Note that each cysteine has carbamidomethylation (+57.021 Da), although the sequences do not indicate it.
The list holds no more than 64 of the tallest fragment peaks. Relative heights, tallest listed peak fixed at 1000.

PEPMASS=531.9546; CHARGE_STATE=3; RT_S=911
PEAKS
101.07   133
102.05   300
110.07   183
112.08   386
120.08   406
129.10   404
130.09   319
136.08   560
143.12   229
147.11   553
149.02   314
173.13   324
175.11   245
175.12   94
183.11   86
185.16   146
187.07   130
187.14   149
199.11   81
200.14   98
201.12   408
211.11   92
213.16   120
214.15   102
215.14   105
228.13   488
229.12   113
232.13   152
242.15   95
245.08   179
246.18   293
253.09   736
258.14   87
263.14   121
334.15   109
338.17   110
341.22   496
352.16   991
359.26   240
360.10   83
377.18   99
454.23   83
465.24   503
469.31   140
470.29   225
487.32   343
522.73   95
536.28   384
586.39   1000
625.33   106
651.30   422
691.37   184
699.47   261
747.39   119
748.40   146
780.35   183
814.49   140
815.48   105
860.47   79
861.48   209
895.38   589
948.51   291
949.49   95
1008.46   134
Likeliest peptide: DHVLADEDIVQIVK
Match confidence: 99%
Modifications: none
Elemental formula: C70H116N18O24
Calculated mass: 1592.8410 Da
Backbone bonds with an ion: 12 of 13
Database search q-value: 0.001
Protein match: Developmentally-regulated GTP-binding protein 1 homolog (drg1, Q54HP3)
Organism: Dictyostelium discoideum
Precursor neutral mass: 1592.842 Da
Matched peaks: 101.07 [immonium Q]; 102.05 [immonium E]; 110.07 [immonium H]; 129.10 [y1-H2O]; 130.09 [y1-NH3]; 147.11 [y1]; 185.16 [int. VL-CO]; 187.07 [int. AD]; 200.14 [int. VQ-CO]; 201.12 [int. DI-CO]; 213.16 [int. VL]; 214.15 [int. QI-CO]; 228.13 [int. VQ]; 229.12 [int. DI]; 242.15 [int. QI]; 245.08 [int. DE]; 246.18 [y2]; 253.09 [b2]; 334.15 [b3-H2O]; 341.22 [int. IVQ]; 352.16 [b3]; 359.26 [y3]; 360.10 [int. DED]; 465.24 [b4]; 469.31 [y4-H2O]; 470.29 [y4-NH3]; 487.32 [y4]; 536.28 [b5]; 586.39 [y5]; 651.30 [b6]; 699.47 [y6]; 780.35 [b7]; 814.49 [y7]; 895.38 [b8]; 1008.46 [b9]

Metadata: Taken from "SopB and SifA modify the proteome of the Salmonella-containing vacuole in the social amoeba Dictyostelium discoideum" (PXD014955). Species in the dataset: Dictyostelium discoideum and Salmonella enterica subsp. enterica serovar Typhimurium str. 14028S. Conditions of this sample: fraction: gel slice 6. Enzyme used for proteolysis: trypsin. The mass spectrometer used was Q Exactive, with HCD as the fragmentation method.